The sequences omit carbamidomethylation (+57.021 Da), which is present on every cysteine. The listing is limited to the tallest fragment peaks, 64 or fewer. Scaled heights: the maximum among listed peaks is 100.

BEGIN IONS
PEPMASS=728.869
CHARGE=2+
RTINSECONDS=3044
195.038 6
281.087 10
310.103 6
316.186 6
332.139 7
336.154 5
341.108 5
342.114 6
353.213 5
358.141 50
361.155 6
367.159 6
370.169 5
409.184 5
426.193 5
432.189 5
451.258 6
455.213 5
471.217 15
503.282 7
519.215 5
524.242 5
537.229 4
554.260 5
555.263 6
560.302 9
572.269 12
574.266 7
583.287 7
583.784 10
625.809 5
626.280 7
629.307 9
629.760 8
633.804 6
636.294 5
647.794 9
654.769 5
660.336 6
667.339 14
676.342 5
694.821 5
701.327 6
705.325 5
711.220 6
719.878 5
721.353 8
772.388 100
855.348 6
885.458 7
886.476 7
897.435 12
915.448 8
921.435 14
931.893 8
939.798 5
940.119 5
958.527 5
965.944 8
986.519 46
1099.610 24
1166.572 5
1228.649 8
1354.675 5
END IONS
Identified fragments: [(503.282, "y4"), (560.302, "y5 +G"), (772.388, "y7 +PD"), (885.458, "y8 +I"), (986.519, "y9 +T"), (1099.610, "y10 +L"), (1228.649, "y11 +E"), (358.141, "b3 +NNE"), (471.217, "b4 +L"), (572.269, "b5 +T"), (897.435, "b8 +IPD"), (341.108, "b3-17"), (554.260, "b5-18"), (667.339, "b6-18"), (626.280, "internal PDGQID")]
Top candidate: NNELTIPDGQIDK (0.99)
Elemental formula: C61H101N17O24 | Calculated monoisotopic mass: 1455.7205 Da | Share of listed intensity explained: 51% | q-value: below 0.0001 | Measured neutral mass: 1455.723 Da

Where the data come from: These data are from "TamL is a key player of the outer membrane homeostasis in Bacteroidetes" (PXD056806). The analysed material came from Flavobacterium johnsoniae. Sample conditions: medium: CYE medium. Protease for the digest: trypsin. Mass spectrometer: timsTOF Pro.